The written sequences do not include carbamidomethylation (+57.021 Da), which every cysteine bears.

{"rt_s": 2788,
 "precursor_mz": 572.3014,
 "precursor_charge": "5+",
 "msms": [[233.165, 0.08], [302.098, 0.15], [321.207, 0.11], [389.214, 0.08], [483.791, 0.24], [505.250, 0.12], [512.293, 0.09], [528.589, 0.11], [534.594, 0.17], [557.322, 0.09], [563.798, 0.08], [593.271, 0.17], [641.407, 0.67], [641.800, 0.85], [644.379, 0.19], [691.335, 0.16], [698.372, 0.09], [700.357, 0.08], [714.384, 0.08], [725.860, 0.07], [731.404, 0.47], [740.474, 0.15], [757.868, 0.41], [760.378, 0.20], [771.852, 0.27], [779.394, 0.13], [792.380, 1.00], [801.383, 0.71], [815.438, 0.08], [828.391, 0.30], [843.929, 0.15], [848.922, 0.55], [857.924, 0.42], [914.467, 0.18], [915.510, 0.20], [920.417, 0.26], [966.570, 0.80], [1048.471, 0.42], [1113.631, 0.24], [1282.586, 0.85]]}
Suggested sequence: RM(+15.99)PGLAHPHLCLDSILEGISAGGAAGLK
Confidence: probable
Could also be: none
Modifications: oxidation on M2
Formula: C123H205N37O37S2
Share of listed intensity explained: 37%
Bonds covered: 8 of 27
Precursor neutral mass: 2856.471 Da
Order not fixed by the main ion series: R1-H7, P8-L10, C11-L12, E17-I19, S20-K28
Marked peaks: 534.594 b(14) 3+, 563.798 b(10) 2+, 700.357 b(12) 2+, 731.404 y(9), 757.868 b(13) 2+, 779.394 b(7), 792.380 b(14)-H2O 2+, 801.383 b(14) 2+, 848.922 b(15)-H2O 2+, 857.924 b(15) 2+, 914.467 b(16) 2+
Looks chimeric with: IFQVIFPEVPGALKR [z=3] - 389.214 b(3), 641.407 y(6), 740.474 y(7), 966.570 y(9), 1113.631 y(10)

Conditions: The specimen is from Polytomella sp. SAG 198.80. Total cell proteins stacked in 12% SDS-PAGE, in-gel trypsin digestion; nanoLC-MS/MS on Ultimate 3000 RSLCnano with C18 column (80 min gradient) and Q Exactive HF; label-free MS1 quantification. Sample details: strain: SAG 198.80; material: cells; medium: HBP medium with butyrate (1 gC/L); time: exponential growth phase. The proteins underwent trypsin digestion. Instrument of acquisition: Q Exactive HF.